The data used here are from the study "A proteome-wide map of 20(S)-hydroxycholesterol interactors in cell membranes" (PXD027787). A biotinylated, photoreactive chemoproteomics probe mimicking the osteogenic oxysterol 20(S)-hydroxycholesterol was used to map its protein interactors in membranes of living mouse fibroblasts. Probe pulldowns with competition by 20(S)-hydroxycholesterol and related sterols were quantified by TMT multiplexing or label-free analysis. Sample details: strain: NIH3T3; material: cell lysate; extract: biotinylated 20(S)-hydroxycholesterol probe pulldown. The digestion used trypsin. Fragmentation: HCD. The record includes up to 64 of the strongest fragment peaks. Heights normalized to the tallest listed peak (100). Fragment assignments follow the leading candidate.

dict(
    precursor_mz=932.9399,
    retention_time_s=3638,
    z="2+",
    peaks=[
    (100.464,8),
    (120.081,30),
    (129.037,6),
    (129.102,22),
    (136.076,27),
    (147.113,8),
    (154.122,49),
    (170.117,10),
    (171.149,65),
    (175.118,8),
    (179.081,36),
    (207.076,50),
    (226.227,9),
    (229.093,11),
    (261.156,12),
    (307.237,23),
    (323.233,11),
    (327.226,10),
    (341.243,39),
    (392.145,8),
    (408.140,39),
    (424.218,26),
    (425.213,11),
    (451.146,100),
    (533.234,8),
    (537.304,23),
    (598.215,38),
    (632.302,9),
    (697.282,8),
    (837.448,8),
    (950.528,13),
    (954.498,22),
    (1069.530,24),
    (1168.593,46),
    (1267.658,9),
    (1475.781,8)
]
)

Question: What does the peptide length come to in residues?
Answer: 15 residues.

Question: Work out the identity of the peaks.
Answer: b3 = 451.146, b1 = 207.076, y10 = 1168.593, b4 = 598.215, a1 = 179.081, Imm-F = 120.081, Imm-Y = 136.076, y3 = 424.218, y9 = 1069.530, y4 = 537.304, y1-H2O = 129.102, y8 = 954.498, y2 = 261.156, y11 = 1267.658, y1 = 147.113, internal EDF = 392.145, b5 = 697.282

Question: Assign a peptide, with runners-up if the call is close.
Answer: {"[Carbamyl]-YEDFVVDGFNVLYNK": "90%"}